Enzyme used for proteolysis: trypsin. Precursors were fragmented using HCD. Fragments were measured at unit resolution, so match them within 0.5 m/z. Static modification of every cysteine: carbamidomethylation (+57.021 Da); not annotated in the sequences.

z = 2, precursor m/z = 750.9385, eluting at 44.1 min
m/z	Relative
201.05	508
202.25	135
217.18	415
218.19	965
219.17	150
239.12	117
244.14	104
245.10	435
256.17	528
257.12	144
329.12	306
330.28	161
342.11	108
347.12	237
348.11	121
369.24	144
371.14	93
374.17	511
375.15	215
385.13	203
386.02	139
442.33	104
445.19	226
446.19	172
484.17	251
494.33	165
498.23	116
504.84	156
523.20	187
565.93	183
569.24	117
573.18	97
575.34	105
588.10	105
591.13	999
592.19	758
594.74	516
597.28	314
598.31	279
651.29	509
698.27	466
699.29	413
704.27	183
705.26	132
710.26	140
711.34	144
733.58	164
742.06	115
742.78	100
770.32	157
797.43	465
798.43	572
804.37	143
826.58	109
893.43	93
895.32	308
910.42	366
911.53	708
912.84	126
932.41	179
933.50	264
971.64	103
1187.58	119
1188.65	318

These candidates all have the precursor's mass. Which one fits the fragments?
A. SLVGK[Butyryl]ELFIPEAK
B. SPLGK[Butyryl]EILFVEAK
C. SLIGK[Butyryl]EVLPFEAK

C (SLIGK[Butyryl]EVLPFEAK). b and y ions that find a matching peak: 7 for A, 4 for B and 16 for C.

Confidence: 90%
Peak identities: 201.05 [b2] | 218.19 [y2] | 347.12 [y3] | 371.14 [b4] | 494.33 [y4] | 565.93 [y9 2+] | 569.24 [b5] | 573.18 [y5-H2O] | 591.13 [y5] | 594.74 [y10 2+] | 651.29 [y11 2+] | 698.27 [b6] | 704.27 [y6] | 742.06 [precursor-H2O 2+] | 797.43 [b7] | 893.43 [b8-NH3] | 910.42 [b8] | 932.41 [y8] | 1187.58 [y10]